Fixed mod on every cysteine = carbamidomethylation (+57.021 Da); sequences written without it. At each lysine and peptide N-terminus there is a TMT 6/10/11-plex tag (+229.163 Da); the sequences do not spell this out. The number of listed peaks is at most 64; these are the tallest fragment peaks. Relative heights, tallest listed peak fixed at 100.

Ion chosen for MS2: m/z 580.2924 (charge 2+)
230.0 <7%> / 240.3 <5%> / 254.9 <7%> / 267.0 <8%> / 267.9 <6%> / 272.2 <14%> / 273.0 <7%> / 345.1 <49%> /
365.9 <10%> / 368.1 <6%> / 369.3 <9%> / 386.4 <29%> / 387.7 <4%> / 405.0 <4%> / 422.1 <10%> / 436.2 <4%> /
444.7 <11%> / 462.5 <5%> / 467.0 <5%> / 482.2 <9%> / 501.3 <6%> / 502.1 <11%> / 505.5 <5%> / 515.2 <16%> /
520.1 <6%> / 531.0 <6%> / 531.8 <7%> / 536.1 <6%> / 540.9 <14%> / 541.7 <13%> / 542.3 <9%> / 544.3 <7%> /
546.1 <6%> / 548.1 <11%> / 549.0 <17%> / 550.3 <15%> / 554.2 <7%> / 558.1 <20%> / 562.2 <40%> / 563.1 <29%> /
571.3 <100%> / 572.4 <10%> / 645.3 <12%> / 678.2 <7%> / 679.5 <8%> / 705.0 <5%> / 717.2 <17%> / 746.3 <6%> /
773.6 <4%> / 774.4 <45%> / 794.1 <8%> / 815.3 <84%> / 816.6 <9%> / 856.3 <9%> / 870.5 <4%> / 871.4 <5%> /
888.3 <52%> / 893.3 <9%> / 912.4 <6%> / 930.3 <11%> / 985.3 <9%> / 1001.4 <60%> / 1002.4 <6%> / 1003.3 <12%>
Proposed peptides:
1. DHYENPR, 99%
Mods: only the fixed ones | Molecular formula: C47[13C]4H75N14[15N]O16 | Calculated monoisotopic mass: 1158.5621 Da | Intensity explained: 43% | Cleavages seen: 5 of 6 | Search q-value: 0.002 | Source protein: Iron-sulfur cluster assembly scaffold protein IscU (iscU, P0ACD6) | Species: Escherichia coli | Order not fixed by the main ion series: P6-R7
Ion assignments: {"272.2": "y2", "345.1": "b1", "368.1": "y3-H2O", "369.3": "y3-NH3", "444.7": "b5 2+", "482.2": "b2", "515.2": "y4", "571.3": "parent-H2O 2+", "645.3": "b3", "774.4": "b4", "815.3": "y6", "870.5": "b5-H2O", "871.4": "b5-NH3", "888.3": "b5"}

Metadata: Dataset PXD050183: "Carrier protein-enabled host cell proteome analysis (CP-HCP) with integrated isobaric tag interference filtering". Biological source: Escherichia coli. Sample details: strain: DH5-alpha; material: cell lysate digest; medium: LB broth. Protein cleavage by trypsin. Instrument and fragmentation method: Orbitrap Fusion, CID. MS2 resolution: low (0.5 m/z tolerance).